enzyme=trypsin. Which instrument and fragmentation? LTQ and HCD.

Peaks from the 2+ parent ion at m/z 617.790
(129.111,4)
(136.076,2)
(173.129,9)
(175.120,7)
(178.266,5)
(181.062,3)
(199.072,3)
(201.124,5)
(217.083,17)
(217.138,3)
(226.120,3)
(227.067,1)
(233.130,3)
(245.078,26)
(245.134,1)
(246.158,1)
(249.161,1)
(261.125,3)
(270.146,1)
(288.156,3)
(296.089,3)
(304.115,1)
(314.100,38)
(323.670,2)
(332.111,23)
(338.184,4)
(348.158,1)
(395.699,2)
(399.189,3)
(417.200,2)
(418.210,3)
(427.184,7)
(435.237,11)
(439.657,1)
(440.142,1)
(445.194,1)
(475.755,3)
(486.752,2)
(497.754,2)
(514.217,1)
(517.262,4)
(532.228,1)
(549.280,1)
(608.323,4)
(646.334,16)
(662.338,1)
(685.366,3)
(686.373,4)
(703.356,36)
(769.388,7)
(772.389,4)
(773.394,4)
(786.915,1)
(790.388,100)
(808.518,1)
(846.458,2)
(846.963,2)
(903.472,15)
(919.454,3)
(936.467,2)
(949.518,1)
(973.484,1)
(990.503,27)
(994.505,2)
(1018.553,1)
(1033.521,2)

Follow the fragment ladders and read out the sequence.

The precursor m/z of 617.790 at charge 2+ translates to a neutral mass of 1233.565 Da.

In the y series, reading runs from the C-terminus and begins at water plus a proton (19.018):
y1 175.120: +156.102 = R
y2 338.184: +163.064 = Y
y3 435.237: +97.053 = P
y4 549.280: +114.043 = N
y5 646.334: +97.054 = P
y6 703.356: +57.022 = G
y7 790.388: +87.032 = S
y8 903.472: +113.084 = L/I
y9 990.503: +87.031 = S
Last y -> MH+ (whole peptide): 244.07 = possibly D + E, or M(+15.99) + P

b ladder (N-terminus first), start = proton (1.007):
b2 245.078: +244.071 = possibly D + E, or M(+15.99) + P
b3 332.111: +87.033 = S
b4 445.194: +113.083 = L/I
b5 532.228: +87.034 = S

Reading, N- to C-terminus: <244.071>SLSGPNPYR (unresolved stretches are given as masses). Read L as L or I.

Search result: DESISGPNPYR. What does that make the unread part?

DE accounts for the 244.071 gap (calc. 244.070).
The peptide's calculated mass is 1233.563 Da.

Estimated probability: 99%
Marked peaks: Y immonium = 136.076, int(SI-CO) = 173.129, y1 = 175.120, int(SI) = 201.124, a2 = 217.083, b2-H2O = 227.067, int(PY-CO) = 233.130, b2 = 245.078, int(PY) = 261.125, int(SIS-H2O) = 270.146, int(SIS) = 288.156, a3 = 304.115, b3-H2O = 314.100, y5^2 = 323.670, b3 = 332.111, y2 = 338.184, y7^2 = 395.699, a4 = 417.200, y3-NH3 = 418.210, b4-H2O = 427.184, y3 = 435.237, b4 = 445.194, y9-H2O^2 = 486.752, b5-H2O = 514.217, b5 = 532.228, y4 = 549.280, y5 = 646.334, y6 = 703.356, y7 = 790.388, y8 = 903.472, y9-NH3 = 973.484, y9 = 990.503